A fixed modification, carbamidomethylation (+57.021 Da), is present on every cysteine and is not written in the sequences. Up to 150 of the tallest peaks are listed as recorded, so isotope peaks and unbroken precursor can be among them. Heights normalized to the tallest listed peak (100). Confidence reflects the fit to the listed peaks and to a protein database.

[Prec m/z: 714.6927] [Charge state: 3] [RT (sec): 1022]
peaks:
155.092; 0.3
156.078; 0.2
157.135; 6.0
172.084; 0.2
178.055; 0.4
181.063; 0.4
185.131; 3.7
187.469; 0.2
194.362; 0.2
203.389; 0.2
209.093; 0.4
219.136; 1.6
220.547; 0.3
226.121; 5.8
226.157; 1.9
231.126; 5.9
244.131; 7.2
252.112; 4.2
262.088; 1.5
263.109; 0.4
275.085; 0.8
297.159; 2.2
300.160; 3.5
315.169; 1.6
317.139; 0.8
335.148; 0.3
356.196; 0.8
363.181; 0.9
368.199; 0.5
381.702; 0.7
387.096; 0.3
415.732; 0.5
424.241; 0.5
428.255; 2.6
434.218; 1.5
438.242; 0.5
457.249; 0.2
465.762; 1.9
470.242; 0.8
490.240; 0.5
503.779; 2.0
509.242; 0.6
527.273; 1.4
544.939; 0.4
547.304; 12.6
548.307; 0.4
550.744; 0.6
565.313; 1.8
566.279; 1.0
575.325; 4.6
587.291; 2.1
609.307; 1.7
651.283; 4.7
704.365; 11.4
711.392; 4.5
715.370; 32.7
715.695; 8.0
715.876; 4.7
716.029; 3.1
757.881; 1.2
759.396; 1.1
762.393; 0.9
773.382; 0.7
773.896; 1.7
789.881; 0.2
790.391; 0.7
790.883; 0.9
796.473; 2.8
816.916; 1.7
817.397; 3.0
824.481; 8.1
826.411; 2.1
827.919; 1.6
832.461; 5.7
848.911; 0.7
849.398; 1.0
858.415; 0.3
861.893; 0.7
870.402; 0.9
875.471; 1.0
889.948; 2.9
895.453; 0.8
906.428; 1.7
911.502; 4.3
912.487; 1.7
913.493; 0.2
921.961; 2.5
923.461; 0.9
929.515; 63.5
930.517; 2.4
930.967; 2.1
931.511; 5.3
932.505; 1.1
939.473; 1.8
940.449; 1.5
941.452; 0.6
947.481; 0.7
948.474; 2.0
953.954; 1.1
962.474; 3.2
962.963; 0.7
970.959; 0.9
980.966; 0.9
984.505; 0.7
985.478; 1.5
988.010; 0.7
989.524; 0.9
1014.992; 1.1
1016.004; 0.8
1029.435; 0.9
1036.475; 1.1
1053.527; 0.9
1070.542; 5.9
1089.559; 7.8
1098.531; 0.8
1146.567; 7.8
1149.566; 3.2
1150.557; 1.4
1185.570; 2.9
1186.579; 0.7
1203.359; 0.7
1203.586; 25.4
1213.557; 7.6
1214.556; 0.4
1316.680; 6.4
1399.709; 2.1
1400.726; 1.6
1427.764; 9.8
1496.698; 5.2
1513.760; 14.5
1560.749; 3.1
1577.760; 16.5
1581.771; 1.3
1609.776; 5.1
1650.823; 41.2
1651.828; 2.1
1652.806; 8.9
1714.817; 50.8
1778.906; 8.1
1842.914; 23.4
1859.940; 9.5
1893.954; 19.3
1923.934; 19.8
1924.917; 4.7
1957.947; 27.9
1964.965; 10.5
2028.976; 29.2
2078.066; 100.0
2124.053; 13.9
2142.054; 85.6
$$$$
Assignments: 219.136 is y2; 575.325 is y5; 704.365 is y6; 832.461 is y7; 929.515 is y8; 1089.559 is y9; 1146.567 is y10; 1203.586 is y11; 1316.680 is y12; 1577.760 is y14; 1714.817 is y15; 1842.914 is y16; 921.961 is y16^2+; 1957.947 is y17; 2028.976 is y18; 1014.992 is y18^2+; 185.131 is b2; 300.160 is b3; 428.255 is b4; 565.313 is b5; 939.473 is b8; 470.242 is b8^2+; 1053.527 is b10; 527.273 is b10^2+; 1213.557 is b11; 1923.934 is b17; 962.474 is b17^2+; 911.502 is y8-18; 912.487 is y8-17; 1185.570 is y11-18; 1399.709 is y13-64; 1513.760 is y14-64; 1650.823 is y15-64; 848.911 is y15-18^2+; 849.398 is y15-17^2+; 1778.906 is y16-64; 1893.954 is y17-64; 970.959 is y17-17^2+; 547.304 is b5-18; 762.393 is b7-64; 932.505 is b9-64; 490.240 is b9-17^2+; 989.524 is b10-64; 1149.566 is b11-64; 1859.940 is b17-64; 953.954 is b17-17^2+; 157.135 is a2; 2142.054 is precursor; 226.157 is int(PK); 244.131 is int(DK); 252.112 is int(HN); 262.088 is int(NM(+15.99)); 275.085 is int(GGC); 315.169 is int(ADK); 548.307 is b5-18 isotope; 913.493 is y8-17 isotope; 930.517 is y8 isotope; 1186.579 is y11-18 isotope; 1214.556 is b11 isotope; 1651.828 is y15-64 isotope
Proposed sequence: IADKHNM(+15.99)LGGCPKERAEIS
Certainty: very high
Modifications: oxidation on M7 | Chemical formula: C88H148N28O30S2 | Explained intensity: 64% | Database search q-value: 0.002 | Source protein: Glutathione S-transferase class-mu 26 kDa isozyme (P08515) | Protein's organism: Schistosoma japonicum | Specificity: one end was not made by the enzyme

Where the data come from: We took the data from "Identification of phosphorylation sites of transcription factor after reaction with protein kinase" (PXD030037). The sample comes from Malus domestica. In vitro kinase reaction products separated by 10% SDS-PAGE and stained with Coomassie; in-gel chymotrypsin digestion; nanoflow UPLC on an in-house C18 column (6-95% acetonitrile); Q Exactive top-20 data-dependent acquisition. Experimental condition: extract: in-gel chymotrypsin digest. Proteins were cut into peptides with chymotrypsin. Data were collected on Q Exactive.